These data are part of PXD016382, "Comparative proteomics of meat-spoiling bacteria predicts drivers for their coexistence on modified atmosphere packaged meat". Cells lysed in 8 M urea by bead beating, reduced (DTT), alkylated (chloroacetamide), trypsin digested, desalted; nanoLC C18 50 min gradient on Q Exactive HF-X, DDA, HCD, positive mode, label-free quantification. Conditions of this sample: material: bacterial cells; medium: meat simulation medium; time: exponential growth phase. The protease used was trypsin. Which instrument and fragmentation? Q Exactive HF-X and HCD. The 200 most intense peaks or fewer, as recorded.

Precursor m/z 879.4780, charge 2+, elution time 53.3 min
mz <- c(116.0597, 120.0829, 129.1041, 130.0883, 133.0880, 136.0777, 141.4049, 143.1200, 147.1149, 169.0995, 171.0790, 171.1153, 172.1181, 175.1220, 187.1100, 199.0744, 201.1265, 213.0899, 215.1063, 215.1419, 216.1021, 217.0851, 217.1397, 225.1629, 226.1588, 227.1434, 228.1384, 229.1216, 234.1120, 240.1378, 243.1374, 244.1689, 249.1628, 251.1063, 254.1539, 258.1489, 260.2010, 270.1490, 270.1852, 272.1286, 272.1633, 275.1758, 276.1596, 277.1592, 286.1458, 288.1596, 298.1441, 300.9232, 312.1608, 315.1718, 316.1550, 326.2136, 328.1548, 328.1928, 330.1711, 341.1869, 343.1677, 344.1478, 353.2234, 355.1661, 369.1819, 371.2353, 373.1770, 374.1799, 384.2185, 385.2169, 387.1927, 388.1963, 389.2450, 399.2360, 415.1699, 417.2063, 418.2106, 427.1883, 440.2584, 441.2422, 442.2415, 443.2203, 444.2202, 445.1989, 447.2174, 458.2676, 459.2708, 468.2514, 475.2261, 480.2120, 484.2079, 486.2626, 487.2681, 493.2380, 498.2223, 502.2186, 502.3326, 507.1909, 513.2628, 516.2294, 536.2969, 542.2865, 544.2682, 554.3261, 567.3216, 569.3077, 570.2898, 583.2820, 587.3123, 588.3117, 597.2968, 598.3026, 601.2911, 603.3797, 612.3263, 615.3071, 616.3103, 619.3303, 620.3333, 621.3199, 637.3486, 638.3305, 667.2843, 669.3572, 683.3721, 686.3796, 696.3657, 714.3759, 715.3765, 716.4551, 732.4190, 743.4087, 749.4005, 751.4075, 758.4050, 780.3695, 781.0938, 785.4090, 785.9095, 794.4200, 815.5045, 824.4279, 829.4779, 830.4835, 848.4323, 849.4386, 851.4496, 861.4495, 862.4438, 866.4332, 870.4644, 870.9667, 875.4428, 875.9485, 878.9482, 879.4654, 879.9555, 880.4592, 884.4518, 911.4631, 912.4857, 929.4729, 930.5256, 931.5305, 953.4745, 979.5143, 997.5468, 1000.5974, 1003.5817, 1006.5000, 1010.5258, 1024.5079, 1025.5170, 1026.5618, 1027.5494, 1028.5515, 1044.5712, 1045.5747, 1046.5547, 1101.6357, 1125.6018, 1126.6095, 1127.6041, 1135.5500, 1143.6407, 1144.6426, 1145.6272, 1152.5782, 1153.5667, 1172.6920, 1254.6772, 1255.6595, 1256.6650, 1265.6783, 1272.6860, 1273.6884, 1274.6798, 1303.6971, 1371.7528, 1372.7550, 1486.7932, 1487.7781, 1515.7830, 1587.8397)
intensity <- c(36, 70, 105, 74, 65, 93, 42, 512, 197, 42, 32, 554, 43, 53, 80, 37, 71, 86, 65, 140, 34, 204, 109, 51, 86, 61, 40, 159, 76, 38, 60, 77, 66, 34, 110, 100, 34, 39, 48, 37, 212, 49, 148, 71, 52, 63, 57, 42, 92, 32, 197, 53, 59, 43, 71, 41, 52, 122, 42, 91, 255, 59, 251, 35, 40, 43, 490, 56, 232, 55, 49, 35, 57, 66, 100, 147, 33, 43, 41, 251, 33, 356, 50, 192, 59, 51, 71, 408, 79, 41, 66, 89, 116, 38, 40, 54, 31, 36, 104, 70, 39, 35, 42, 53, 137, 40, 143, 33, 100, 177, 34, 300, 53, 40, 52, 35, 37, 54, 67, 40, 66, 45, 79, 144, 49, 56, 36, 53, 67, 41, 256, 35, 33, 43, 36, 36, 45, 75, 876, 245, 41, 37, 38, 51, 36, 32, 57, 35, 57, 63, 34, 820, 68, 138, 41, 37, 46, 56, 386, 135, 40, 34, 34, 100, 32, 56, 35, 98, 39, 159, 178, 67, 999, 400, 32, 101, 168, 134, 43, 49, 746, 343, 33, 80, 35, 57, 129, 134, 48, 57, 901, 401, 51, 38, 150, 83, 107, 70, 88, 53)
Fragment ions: 147.11 (y1 +K), 276.16 (y2 +E), 389.25 (y3 +L), 502.33 (y4 +L), 603.38 (y5 +T), 732.42 (y6 +E), 829.48 (y7 +P), 930.53 (y8 +T), 1044.57 (y9 +N), 1143.64 (y10 +V), 1272.69 (y11 +E), 1371.75 (y12 +V), 686.38 (y12 2+), 1486.79 (y13 +D), 1587.84 (y14 +T), 794.42 (y14 2+), 171.12 (b2 +GI), 272.16 (b3 +T), 387.19 (b4 +D), 486.26 (b5 +V), 615.31 (b6 +E), 714.38 (b7 +V), 929.47 (b9 +NT), 129.10 (y1-H2O), 130.09 (y1-NH3), 258.15 (y2-H2O), 371.24 (y3-H2O), 1026.56 (y9-H2O), 1027.55 (y9-NH3), 1254.68 (y11-H2O), 1255.66 (y11-NH3), 785.41 (y14-H2O 2+), 254.15 (b3-H2O), 369.18 (b4-H2O), 468.25 (b5-H2O), 597.30 (b6-H2O), 696.37 (b7-H2O), 911.46 (b9-H2O), 143.12 (a2), 244.17 (a3), 458.27 (a5), 587.31 (a6), 870.46 (precursor-H2O 2+), 187.11 (int DV-CO), 199.07 (int TD-H2O), 201.13 (int VE-CO), 215.11 (int DV), 215.14 (int IT), 216.10 (int NT), 217.09 (int TD), 229.12 (int VE), 298.14 (int TDV-H2O), 315.17 (int VNT), 316.16 (int TDV), 328.15 (int TPE), 328.19 (int VEV), 343.17 (int EVN), 344.15 (int DVE), 441.24 (int PETL), 443.22 (int DVEV), 445.20 (int TDVE), 554.33 (int PETLL), 683.37 (int PETLLE), 172.12 (b2 isotope), 388.20 (b4 isotope), 442.24 (int PETL isotope), 459.27 (a5 isotope), 487.27 (b5 isotope), 588.31 (a6 isotope), 598.30 (b6-H2O isotope), 616.31 (b6 isotope), 715.38 (b7 isotope), 785.91 (y14-H2O 2+ isotope), 830.48 (y7 isotope), 870.97 (precursor-H2O 2+ isotope), 931.53 (y8 isotope), 1028.55 (y9-NH3 isotope), 1045.57 (y9 isotope), 1144.64 (y10 isotope), 1256.67 (y11-NH3 isotope), 1273.69 (y11 isotope), 1372.76 (y12 isotope)
Proposed peptide: GITDVEVNTPETLLEK, almost certain, 99%
Modified residues: none; Molecular formula: C76H128N18O29; Precursor mass error: +18.2 ppm; Matched intensity: 65%; Cleavages seen: 14 of 15; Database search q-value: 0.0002
Probably co-isolated: EISYIQAEGFSSGELK [z=2] - 243.14 (b2), 260.20 (y2), 330.17 (b3), 493.24 (b4), 620.33 (y6), 824.43 (y8), 953.47 (y9), 1024.51 (y10)